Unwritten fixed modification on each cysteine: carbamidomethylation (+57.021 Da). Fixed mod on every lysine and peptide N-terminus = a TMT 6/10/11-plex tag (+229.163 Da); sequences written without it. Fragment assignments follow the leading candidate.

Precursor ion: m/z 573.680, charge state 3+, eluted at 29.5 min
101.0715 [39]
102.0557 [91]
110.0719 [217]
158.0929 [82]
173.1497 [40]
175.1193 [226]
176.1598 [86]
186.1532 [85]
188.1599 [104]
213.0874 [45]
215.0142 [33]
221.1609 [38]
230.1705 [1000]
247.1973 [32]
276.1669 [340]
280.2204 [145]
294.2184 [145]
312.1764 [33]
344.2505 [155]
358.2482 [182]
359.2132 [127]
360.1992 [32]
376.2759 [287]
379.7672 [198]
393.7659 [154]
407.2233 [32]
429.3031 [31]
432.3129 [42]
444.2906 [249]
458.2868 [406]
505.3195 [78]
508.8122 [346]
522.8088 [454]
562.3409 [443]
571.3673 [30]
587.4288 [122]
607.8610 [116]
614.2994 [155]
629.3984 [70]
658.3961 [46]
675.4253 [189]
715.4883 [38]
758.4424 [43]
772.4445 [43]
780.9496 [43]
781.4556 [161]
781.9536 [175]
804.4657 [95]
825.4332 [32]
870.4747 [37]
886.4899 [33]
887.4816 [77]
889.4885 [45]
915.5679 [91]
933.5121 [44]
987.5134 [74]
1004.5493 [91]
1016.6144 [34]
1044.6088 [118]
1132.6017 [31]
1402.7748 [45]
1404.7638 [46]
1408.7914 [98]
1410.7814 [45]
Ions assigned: 101.0715 immonium Q, 102.0557 immonium E, 230.1705 cleaved tag, 294.2184 b1²⁺, 358.2482 b2²⁺, 376.2759 y1, 393.7659 b3²⁺, 458.2868 b4²⁺, 505.3195 y2, 522.8088 b5²⁺, 562.3409 y3, 587.4288 b1, 607.8610 b7²⁺, 658.3961 y4-NH3, 675.4253 y4, 715.4883 b2, 804.4657 y5, 915.5679 b4, 933.5121 y6, 987.5134 y7-NH3, 1004.5493 y7, 1016.6144 a5, 1044.6088 b5, 1132.6017 y8
Candidates, best first:
#1 KQAEEIGEK	almost certain
Mods: only the fixed ones
Calculated monoisotopic mass: 1718.0183 Da
Bond coverage: 8 of 8
Taxon: Mus musculus
Stretches of unproven order: none

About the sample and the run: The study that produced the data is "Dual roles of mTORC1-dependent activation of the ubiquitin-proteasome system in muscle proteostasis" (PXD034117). The sample was taken from Mus musculus. Conditions of this sample: material: skeletal muscle. Proteins were digested with trypsin. Acquisition instrument: Q Exactive HF.